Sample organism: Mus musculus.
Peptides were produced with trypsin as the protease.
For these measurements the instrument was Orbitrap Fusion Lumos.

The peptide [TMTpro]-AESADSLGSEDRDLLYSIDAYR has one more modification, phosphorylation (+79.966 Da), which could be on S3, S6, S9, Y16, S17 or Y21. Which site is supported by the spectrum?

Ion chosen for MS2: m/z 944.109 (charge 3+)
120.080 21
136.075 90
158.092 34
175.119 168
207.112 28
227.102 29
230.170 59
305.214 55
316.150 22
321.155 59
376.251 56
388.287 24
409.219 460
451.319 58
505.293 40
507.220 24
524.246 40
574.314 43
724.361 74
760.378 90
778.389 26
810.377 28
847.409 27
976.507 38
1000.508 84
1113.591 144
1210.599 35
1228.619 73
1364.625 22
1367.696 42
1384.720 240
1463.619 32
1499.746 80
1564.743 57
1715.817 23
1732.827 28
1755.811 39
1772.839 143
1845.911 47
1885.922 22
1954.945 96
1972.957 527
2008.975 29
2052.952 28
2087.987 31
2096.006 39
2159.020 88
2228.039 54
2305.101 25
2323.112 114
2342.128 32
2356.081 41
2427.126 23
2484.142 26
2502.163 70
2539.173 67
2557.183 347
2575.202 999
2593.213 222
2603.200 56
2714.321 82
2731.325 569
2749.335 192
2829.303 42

A fit to y_17 at 1972.957, y_18 at 2087.987 and y_19 at 2159.020 is obtained with S3 and not with S6. With the modification on S3 there is a fit to y_15 at 1772.839, y_17 at 1972.957 and y_19 at 2159.020; with it on S9 there is not. y_9 at 1113.591, y_11 at 1384.720 and y_17 at 1972.957 will fit S3 but will not fit Y16. The peptide is [TMTpro]-AES[Phospho]ADSLGSEDRDLLYSIDAYR; the site is S3.

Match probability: 85%
Alternatives: [TMTpro]-AESADS[Phospho]LGSEDRDLLYSIDAYR (confidence 15%)
Fragment annotation (best match): 136.08 (imm(Y)), 158.09 (y_1-NH3), 175.12 (y_1), 305.21 (intact tag), 316.15 (int. DSL), 321.16 (y_2-NH3), 376.25 (b_1), 409.22 (y_3), 505.29 (b_2), 507.22 (y_4-NH3), 524.25 (y_4), 574.31 (b_3-H3PO4), 724.36 (y_6), 760.38 (b_5-H3PO4), 810.38 (b_13-H3PO4^2), 847.41 (b_6-H3PO4), 1000.51 (y_8), 1113.59 (y_9), 1210.60 (y_10-H2O), 1228.62 (y_10), 1367.70 (y_11-NH3), 1384.72 (y_11), 1499.75 (y_12), 1715.82 (y_14), 1732.83 (b_14-H3PO4), 1755.81 (y_15-NH3), 1772.84 (y_15), 1845.91 (b_15-H3PO4), 1885.92 (y_16), 1954.95 (y_17-H2O), 1972.96 (y_17), 2008.98 (b_16-H3PO4), 2087.99 (y_18), 2096.01 (b_17-H3PO4), 2159.02 (y_19), 2228.04 (y_20-H3PO4)